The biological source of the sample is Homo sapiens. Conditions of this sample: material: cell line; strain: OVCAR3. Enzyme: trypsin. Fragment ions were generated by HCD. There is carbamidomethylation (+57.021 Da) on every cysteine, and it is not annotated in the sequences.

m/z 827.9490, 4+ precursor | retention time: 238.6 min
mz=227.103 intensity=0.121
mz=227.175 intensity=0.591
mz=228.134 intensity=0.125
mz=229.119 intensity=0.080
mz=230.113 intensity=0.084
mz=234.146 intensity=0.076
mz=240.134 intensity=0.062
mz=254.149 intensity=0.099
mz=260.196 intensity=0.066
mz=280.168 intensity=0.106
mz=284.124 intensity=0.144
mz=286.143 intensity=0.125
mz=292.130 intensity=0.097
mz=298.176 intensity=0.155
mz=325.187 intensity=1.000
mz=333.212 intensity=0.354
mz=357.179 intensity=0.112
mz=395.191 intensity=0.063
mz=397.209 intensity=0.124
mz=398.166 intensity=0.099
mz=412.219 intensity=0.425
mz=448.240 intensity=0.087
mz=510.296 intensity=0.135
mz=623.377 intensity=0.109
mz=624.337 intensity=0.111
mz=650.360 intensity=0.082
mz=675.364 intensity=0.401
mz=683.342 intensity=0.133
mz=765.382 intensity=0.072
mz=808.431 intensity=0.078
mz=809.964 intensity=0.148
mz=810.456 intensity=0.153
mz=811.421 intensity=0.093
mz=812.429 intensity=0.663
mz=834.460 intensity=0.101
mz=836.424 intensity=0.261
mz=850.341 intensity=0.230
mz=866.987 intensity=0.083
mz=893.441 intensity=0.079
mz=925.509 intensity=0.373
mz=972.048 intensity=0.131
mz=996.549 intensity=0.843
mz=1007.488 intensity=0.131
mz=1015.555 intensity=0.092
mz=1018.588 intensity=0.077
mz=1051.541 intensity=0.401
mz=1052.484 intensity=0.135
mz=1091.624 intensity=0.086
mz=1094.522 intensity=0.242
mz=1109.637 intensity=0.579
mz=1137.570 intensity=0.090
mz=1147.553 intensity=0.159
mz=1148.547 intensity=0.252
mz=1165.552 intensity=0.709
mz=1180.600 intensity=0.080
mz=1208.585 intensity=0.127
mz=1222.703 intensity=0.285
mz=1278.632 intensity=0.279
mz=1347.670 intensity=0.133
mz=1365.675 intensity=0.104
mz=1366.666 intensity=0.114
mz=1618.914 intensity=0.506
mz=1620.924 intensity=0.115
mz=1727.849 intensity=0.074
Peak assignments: y3 at 333.212, y4 at 448.240, y6 at 675.364, y7 at 812.429, y8 at 925.509, y9 at 996.549, y10 at 1109.637, y11 at 1222.703, y15 at 1618.914, y15++ at 809.964, y16++ at 866.987, y18++ at 972.048, y19++ at 1015.555, b2 at 227.175, b6 at 650.360, b8 at 836.424, b9 at 893.441, b10 at 1007.488, b11 at 1094.522, b12 at 1165.552, b13 at 1278.632, b14 at 1365.675, b14++ at 683.342, y10-H2O at 1091.624, b12-H2O at 1147.553, b12-NH3 at 1148.547, b14-H2O at 1347.670, a8 at 808.431, a12 at 1137.570, LN internal at 228.134, ID internal at 229.119, TQ internal at 230.113, PGE internal at 284.124, LSP internal at 298.176, PLN internal at 325.187, PGEL internal at 397.209, NPGE internal at 398.166, SPLN internal at 412.219, PGELLI internal at 623.377
Proposed sequence: LLGTQHGEGNSALSPLNPGELLIALHNIDSVK with an M+1 precursor
Match confidence: probable, 90%
Intensity explained: 78%
Protein: Symplekin (SYMPK, Q92797)
Residues: 925-956
Protein's organism: Homo sapiens
Neutral mass: 3307.767 Da (M+1 peak)